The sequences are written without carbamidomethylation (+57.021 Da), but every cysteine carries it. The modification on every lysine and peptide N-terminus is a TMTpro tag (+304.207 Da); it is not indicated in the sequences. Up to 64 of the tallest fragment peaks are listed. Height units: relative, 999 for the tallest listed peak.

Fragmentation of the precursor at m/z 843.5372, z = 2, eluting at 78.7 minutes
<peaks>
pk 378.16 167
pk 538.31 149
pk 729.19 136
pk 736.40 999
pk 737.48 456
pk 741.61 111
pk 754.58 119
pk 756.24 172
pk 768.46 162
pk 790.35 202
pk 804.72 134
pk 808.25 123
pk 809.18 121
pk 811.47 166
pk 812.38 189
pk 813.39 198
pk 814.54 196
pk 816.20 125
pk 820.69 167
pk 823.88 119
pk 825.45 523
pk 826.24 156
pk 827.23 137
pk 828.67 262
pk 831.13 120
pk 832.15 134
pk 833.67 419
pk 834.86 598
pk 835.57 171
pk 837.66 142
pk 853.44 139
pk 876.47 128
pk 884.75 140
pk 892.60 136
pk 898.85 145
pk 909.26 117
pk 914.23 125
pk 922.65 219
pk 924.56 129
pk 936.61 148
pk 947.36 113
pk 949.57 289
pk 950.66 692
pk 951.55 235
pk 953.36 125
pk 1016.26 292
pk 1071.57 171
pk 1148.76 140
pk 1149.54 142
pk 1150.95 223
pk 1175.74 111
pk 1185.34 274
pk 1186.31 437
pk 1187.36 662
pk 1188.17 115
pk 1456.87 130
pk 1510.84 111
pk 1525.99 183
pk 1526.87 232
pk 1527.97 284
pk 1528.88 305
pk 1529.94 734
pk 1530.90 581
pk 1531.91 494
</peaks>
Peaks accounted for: 538.31 = y2, 736.40 = y4, 833.67 = b2-H2O, 834.86 = parent-H2O^2+, 835.57 = y5, 922.65 = a3, 949.57 = y6, 950.66 = b3, 951.55 = b3 M+1, 1148.76 = b5
Sequence: KNVPTSK (prob. 90%)
Calculated monoisotopic mass: 1685.0657 Da
Mass error: -3.5 ppm
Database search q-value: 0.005
Source protein: Small ribosomal subunit protein uS9m (MRPS9, P82933)
Species: Homo sapiens
Order not shown by the fragments: P4-T5, S6-K7

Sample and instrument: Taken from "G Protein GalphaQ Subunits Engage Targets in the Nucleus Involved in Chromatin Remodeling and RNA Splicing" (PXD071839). organism=Homo sapiens. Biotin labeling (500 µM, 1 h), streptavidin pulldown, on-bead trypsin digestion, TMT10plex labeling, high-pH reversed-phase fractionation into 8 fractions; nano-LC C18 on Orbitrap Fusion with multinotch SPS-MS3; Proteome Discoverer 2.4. Sample conditions: strain: HEK293A; material: cells; extract: streptavidin pulldown of biotinylated proteins; multiplexed conditions: Galphaq(Q209L)-TurboID, Galphaq(wild type)-TurboID, TurboID-CaaX control. Enzyme: trypsin. Instrument used: Orbitrap Fusion. Fragmentation used: CID. MS2 resolution: low (0.5 m/z tolerance).